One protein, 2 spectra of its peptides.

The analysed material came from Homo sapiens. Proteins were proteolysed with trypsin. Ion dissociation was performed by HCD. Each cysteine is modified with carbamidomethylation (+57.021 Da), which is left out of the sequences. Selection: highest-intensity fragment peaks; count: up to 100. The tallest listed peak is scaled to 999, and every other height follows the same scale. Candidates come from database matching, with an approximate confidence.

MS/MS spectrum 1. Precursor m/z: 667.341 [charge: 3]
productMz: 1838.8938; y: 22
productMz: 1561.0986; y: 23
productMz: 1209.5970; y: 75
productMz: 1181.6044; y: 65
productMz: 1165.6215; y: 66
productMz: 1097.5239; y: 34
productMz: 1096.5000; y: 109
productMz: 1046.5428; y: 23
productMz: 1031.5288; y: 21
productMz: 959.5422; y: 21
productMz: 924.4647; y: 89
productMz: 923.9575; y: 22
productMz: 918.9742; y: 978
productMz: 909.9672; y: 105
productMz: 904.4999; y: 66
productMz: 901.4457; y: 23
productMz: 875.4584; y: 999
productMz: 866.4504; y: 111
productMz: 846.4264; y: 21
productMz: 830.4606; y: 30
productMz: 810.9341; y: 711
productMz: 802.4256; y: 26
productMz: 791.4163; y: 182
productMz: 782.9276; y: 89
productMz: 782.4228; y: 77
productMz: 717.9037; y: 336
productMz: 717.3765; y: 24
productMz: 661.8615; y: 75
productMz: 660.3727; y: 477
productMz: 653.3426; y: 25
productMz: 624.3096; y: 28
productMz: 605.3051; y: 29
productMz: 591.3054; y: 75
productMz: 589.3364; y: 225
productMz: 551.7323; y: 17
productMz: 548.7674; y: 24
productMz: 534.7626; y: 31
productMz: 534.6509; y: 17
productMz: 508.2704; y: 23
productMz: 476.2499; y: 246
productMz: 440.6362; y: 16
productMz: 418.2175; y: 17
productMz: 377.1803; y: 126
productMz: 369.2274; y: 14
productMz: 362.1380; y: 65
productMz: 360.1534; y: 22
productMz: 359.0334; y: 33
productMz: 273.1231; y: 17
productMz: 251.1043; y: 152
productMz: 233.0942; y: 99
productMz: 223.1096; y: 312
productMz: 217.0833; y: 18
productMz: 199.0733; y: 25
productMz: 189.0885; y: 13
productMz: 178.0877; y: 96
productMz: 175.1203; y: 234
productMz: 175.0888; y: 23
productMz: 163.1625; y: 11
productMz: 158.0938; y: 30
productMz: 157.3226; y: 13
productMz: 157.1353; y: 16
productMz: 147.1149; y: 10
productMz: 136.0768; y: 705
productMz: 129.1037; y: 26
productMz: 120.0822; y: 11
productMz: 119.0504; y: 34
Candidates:
- YSEGEIRFNLMAIVSDR: firm, 99%
Peak labels:
120.0822  immonium F
136.0768  immonium Y
158.0938  y_1-NH3
175.1203  y_1
189.0885  internal-SE-CO
199.0733  internal-SE-H2O
217.0833  internal-SE
223.1096  a_2
233.0942  b_2-H2O
251.1043  b_2
273.1231  y_2-NH3
360.1534  y_3-NH3
362.1380  b_3-H2O
377.1803  y_3
476.2499  y_4
548.7674  b_9^2
589.3364  y_5
605.3051  b_10^2
660.3727  y_6
717.9037  y_12^2
782.4228  y_13^2
782.9276  y_13^2 M+1
791.4163  y_7
802.4256  y_14-NH3^2
810.9341  y_14^2
866.4504  y_15-H2O^2
875.4584  y_15^2
904.4999  y_8
909.9672  y_16-H2O^2
918.9742  y_16^2
1165.6215  y_10
1181.6044  a_10
1209.5970  b_10

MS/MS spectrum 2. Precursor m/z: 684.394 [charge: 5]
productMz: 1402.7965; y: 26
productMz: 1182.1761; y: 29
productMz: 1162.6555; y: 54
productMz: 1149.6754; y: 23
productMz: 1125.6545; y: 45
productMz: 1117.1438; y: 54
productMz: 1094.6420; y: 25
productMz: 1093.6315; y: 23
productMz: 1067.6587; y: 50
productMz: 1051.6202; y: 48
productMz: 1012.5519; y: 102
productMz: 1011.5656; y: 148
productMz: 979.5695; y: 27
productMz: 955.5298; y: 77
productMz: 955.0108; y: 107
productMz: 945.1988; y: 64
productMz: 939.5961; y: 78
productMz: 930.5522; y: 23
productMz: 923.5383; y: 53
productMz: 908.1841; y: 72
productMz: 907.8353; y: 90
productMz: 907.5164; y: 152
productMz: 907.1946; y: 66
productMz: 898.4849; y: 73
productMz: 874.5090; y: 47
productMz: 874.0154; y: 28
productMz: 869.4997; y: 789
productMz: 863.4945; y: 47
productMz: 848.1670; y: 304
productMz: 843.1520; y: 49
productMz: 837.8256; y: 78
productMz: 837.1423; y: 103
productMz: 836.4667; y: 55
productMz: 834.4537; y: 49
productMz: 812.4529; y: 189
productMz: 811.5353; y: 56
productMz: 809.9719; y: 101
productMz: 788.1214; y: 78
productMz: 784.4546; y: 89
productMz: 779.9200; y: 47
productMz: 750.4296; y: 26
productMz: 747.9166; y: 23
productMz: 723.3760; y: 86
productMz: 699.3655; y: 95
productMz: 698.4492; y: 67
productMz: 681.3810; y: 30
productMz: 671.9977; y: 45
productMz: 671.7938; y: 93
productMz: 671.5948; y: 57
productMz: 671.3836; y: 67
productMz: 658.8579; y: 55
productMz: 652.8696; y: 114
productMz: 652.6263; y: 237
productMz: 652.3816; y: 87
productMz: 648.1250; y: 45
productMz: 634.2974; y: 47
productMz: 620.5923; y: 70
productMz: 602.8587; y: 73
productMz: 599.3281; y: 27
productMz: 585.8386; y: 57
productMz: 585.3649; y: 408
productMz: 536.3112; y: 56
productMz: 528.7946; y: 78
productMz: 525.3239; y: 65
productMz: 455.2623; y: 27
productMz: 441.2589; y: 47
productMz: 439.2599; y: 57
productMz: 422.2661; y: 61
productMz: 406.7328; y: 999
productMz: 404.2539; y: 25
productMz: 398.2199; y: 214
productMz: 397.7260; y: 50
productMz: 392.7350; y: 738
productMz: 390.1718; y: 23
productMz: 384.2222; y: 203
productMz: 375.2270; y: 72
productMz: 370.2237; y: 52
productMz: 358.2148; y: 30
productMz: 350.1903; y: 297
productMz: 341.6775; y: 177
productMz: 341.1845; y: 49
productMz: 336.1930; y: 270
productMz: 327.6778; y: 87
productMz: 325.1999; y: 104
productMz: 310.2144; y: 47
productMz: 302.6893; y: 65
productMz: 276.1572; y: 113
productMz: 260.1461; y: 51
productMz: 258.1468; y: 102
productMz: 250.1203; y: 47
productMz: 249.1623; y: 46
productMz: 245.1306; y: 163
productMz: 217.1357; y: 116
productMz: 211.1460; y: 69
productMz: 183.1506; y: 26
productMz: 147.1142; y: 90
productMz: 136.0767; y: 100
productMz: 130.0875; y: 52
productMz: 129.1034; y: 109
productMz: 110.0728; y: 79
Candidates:
- RKHNYLPFIM[+15.9949]ELLKTLAEHQQLIPLVEK: firm, 99%
Peak labels:
110.0728  immonium H
129.1034  y_1-H2O
130.0875  y_1-NH3
136.0767  immonium Y
147.1142  y_1
183.1506  internal-LP-CO
211.1460  internal-LP
217.1357  internal-PF-CO
245.1306  internal-PF
258.1468  y_2-H2O
260.1461  b_4-NH3^2
276.1572  y_2
310.2144  internal-PLV
341.1845  b_5-H2O^2
341.6775  b_5-NH3^2
350.1903  b_5^2
358.2148  internal-LPF
375.2270  y_3
390.1718  internal-IM[+15.9949]E
397.7260  b_6-H2O^2
398.2199  b_6-NH3^2
404.2539  b_3-H2O
406.7328  b_6^2
422.2661  b_3
439.2599  internal-PLVE
455.2623  b_7^2
525.3239  y_9-H2O^2
528.7946  b_8^2
536.3112  b_4
585.3649  y_5
602.8587  y_10^2
634.2974  internal-PFIM[+15.9949]E
658.8579  b_10^2
671.5948  prec-CH4SO^5
671.7938  prec-CH4SO^5 M+1
671.9977  prec-CH4SO^5 M+2
698.4492  y_6
723.3760  b_11^2
750.4296  y_19^3
779.9200  b_12^2
788.1214  y_20^3
809.9719  y_14^2
811.5353  y_7
812.4529  b_6
836.4667  b_13^2
837.1423  y_21^3
869.4997  y_22^3
874.0154  y_15^2
907.1946  y_23^3
930.5522  y_16^2
939.5961  y_8
945.1988  b_23^3
1051.6202  y_18^2
1067.6587  y_9

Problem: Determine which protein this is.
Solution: Ubiquitin carboxyl-terminal hydrolase isozyme L5 (UCHL5, Q9Y5K5).

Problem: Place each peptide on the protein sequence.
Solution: YSEGEIRFNLMAIVSDR (211-227), RKHNYLPFIMELLKTLAEHQQLIPLVEK (288-315).

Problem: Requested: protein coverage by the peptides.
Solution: They account for 45 of the protein's 329 residues (14%).